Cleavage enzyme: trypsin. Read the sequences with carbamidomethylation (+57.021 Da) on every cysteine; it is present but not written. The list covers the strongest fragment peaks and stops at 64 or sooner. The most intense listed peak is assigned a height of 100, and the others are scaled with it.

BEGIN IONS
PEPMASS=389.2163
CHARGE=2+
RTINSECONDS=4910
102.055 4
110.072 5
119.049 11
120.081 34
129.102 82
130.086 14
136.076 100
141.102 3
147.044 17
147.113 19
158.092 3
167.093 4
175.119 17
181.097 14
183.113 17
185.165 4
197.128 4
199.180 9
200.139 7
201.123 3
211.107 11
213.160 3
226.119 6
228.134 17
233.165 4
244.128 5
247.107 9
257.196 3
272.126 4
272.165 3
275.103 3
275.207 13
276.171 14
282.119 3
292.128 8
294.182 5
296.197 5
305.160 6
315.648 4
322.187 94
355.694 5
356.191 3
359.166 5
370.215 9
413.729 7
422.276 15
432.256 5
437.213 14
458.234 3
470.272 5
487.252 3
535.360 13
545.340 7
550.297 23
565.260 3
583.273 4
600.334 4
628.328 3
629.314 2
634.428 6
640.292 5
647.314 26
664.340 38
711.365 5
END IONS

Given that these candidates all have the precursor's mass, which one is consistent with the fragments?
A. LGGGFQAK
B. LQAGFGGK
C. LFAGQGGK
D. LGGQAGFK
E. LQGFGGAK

Answer: D
A count of matched b and y ions gives 4 for A, 3 for B, 2 for C, 6 for D and 2 for E.

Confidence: highly likely, 90%
Explained peaks:
immonium F 120.08
y1-H2O 129.10
y1-NH3 130.09
y1 147.11
a3 200.14
b3 228.13
y2-H2O 276.17
y2 294.18
b4 356.19
y5 550.30
y7-NH3 647.31
y7 664.34